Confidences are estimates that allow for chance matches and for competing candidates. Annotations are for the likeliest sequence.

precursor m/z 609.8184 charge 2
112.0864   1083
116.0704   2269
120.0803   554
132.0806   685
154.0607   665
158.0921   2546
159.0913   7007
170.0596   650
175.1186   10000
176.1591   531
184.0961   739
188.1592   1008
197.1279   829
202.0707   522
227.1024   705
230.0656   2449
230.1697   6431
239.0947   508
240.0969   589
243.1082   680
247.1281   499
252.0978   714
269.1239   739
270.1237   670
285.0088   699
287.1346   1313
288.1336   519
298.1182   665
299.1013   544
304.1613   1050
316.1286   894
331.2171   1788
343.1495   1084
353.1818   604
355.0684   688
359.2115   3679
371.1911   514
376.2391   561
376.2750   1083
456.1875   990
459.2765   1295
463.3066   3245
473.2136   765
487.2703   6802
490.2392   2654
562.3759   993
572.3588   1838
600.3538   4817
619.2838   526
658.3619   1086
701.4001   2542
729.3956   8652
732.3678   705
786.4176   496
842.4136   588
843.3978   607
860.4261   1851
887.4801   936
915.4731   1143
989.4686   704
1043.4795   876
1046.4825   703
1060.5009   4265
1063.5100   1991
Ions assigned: 112.0864 = immonium R-NH3 | 158.0921 = y1-NH3+ | 159.0913 = immonium W | 175.1186 = y1+ | 230.1697 = tag ion | 287.1346 = y2-NH3+ | 288.1336 = EW-CO internal | 298.1182 = EW-H2O internal | 304.1613 = y2+ | 316.1286 = EW internal | 331.2171 = a1+ | 353.1818 = QLE-H2O internal | 359.2115 = b1+ | 371.1911 = QLE internal | 459.2765 = a2+ | 473.2136 = y3-NH3+ | 487.2703 = b2+ | 490.2392 = y3+ | 572.3588 = a3+ | 600.3538 = b3+ | 619.2838 = y4+ | 701.4001 = a4+ | 729.3956 = b4+ | 732.3678 = y5+ | 842.4136 = y6-H2O+ | 843.3978 = y6-NH3+ | 860.4261 = y6+ | 887.4801 = a5+ | 915.4731 = b5+
Suggested sequence: [+229.1629]-EQLEWER, 0.99
Precursor mass error: -1.7 ppm
Bond coverage: 6 of 6
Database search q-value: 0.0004
Source protein: Protein enabled homolog (ENAH, Q8N8S7)
Residues: 254-260
Species: Homo sapiens
Precursor neutral mass: 1217.622 Da
Residues the ladder does not order: none

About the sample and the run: Taxonomy: Homo sapiens. Conditions of this sample: strain: MIA PaCa-2; material: cells. Proteolysis: trypsin. The peptides were measured on Q Exactive.